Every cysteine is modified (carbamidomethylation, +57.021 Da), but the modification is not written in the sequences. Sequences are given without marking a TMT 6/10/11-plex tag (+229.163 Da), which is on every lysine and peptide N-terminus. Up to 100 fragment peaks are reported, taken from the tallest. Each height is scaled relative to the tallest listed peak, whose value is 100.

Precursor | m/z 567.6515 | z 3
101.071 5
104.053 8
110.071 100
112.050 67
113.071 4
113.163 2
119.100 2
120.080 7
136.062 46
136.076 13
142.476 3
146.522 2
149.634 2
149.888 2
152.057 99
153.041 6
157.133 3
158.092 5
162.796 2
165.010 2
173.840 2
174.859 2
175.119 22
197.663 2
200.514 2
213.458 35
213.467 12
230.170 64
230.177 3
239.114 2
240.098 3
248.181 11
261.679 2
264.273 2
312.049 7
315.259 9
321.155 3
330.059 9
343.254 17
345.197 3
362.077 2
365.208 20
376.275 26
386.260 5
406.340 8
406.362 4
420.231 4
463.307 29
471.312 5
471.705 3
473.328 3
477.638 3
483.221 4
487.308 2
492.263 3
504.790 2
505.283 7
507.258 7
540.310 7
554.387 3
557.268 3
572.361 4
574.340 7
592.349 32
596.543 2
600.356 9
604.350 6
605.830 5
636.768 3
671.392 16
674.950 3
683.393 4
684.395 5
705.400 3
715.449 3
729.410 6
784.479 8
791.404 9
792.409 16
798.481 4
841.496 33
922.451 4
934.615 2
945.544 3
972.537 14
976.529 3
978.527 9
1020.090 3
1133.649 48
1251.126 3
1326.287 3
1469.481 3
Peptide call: LQEALGMHESK - high, 99%
Formula: C68[13C]8H127N17[15N]2O22S; Mass error: -0.4 ppm; Intensity explained: 41%; Cleavages seen: 10 of 10; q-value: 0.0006; Protein: ATP-dependent RNA helicase DHX30 (DHX30, Q7L2E3); Location: 688-698; Neutral mass: 1699.933 Da
Annotation: Q immonium = 101.07, M immonium = 104.05, H immonium = 110.07, whole tag = 230.17, a1 = 315.26, b1 = 343.25, y4++ = 365.21, y1 = 376.28, y2 = 463.31, b2 = 471.31, a3 = 572.36, y3-H2O = 574.34, y3 = 592.35, b3 = 600.36, b4 = 671.39, y4 = 729.41, b5 = 784.48, b6 = 841.50, b7 = 972.54

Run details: Species sampled: Homo sapiens. Recorded for this sample: material: esophageal biopsy; multiplexed: Barrett's esophagus, paired adjacent normal and non-Barrett's control biopsies. Enzymatic digestion was performed using trypsin. For these measurements the instrument was Q Exactive HF-X. Processing: isotope clusters collapsed and converted to charge 1; other peaks left as measured.